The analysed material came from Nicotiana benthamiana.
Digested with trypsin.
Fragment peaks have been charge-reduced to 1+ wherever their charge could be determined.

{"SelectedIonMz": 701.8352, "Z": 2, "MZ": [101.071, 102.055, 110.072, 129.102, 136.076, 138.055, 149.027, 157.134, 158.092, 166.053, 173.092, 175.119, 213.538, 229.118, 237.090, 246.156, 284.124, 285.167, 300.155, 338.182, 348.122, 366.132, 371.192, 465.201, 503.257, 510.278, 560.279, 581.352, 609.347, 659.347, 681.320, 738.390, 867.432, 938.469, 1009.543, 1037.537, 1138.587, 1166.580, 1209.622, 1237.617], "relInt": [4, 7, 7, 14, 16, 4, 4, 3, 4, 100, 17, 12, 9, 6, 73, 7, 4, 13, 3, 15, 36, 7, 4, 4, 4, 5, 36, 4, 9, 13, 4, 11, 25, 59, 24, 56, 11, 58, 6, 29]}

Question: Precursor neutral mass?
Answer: A neutral mass of 1401.656 Da follows from (m/z − 1.00728) × 2.

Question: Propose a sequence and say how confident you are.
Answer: {"RQPQVEEAVEAM[+15.9949]": "almost certain"}

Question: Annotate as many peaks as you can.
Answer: 166.053 -> y1, 237.090 -> y2, 938.469 -> b8, 1166.580 -> b10, 1037.537 -> b9, 348.122 -> y3-18, 1237.617 -> b11, 867.432 -> b7, 1009.543 -> a9, 173.092 -> y2-64, 285.167 -> b2, 738.390 -> b6, 1138.587 -> a10, 609.347 -> b5, 102.055 -> imm(E), 366.132 -> y3, 229.118 -> int VE, 1209.622 -> a11, 510.278 -> b4, 371.192 -> int AVEA, 465.201 -> y4, 101.071 -> imm(Q), 581.352 -> a5, 300.155 -> int EAV

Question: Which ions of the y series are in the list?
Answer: y1, y2, y3 and y4.

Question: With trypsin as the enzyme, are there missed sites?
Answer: missed=1; after R1.

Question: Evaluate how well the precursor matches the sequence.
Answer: Using the theoretical m/z of 701.8352, one obtains an error of 0.0 ppm.